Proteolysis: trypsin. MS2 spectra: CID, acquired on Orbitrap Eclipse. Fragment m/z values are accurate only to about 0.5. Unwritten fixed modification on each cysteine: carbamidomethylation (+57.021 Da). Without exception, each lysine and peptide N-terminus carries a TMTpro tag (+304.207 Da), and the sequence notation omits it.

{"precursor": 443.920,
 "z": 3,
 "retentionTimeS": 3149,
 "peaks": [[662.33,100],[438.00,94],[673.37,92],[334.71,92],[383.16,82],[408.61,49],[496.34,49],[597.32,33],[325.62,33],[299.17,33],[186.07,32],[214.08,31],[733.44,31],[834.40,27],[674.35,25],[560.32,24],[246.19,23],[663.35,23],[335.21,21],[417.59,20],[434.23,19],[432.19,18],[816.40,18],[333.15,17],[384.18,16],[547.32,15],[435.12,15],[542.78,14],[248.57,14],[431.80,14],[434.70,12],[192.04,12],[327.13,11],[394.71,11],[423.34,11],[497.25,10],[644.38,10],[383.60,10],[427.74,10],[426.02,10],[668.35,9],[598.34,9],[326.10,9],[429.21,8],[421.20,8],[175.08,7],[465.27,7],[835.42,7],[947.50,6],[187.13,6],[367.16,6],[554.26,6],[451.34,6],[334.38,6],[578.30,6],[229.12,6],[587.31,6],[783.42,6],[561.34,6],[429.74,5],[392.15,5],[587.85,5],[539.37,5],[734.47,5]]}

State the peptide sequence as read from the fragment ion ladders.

The precursor at m/z 443.920 with charge 3+ has a neutral mass of 1328.738 Da.

Beginning at water plus a proton (19.018), read the y ions from the C-terminus:
y1 175.08: +156.06 = R
y2 246.19: +71.11 = A
y3 383.16: +136.97 = H
y4 496.34: +113.18 = L/I
y5 597.32: +100.98 = T
y6 668.35: +71.03 = A
y7 783.42: +115.07 = D
Remaining mass between the last y ion and MH+: 546.33 = possibly E + L/I, or N + Q, after taking off the terminal +304.21 (order not shown)

b series | from N-terminus | start H+ (1.007):
b1 434.23: +433.22 = E with the terminal +304.21
b2 547.32: +113.09 = L/I
b3 662.33: +115.01 = D
b4 733.44: +71.11 = A
b5 834.40: +100.96 = T
b6 947.50: +113.10 = L/I
Last b -> MH+ - H2O (whole peptide): 364.23 = a gap, left open

The sequence assigned to this spectrum is ELDATLHAR, and its computed mass is 1328.737 Da. Telling L from I takes more than these masses.

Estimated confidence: very high, 99%
Annotated peaks: 662.33 [b3]; 438.00 [parent-H2O^3]; 334.71 [y6^2]; 383.16 [y3]; 408.61 [b5-H2O^2]; 496.34 [y4]; 597.32 [y5]; 299.17 [y5^2]; 733.44 [b4]; 834.40 [b5]; 246.19 [y2]; 663.35 [b3 isotope]; 417.59 [b5^2]; 434.23 [b1]; 816.40 [b5-H2O]; 547.32 [b2]; 542.78 [b7^2]; 248.57 [y4^2]; 192.04 [y3^2]; 497.25 [y4 isotope]; 644.38 [b3-H2O]; 668.35 [y6]; 598.34 [y5 isotope]; 175.08 [y1]; 465.27 [b6-H2O^2]; 835.42 [b5 isotope]; 947.50 [b6]; 367.16 [b4^2]; 578.30 [b8^2]; 229.12 [y2-NH3]; 783.42 [y7]; 392.15 [y7^2]; 734.47 [b4 isotope]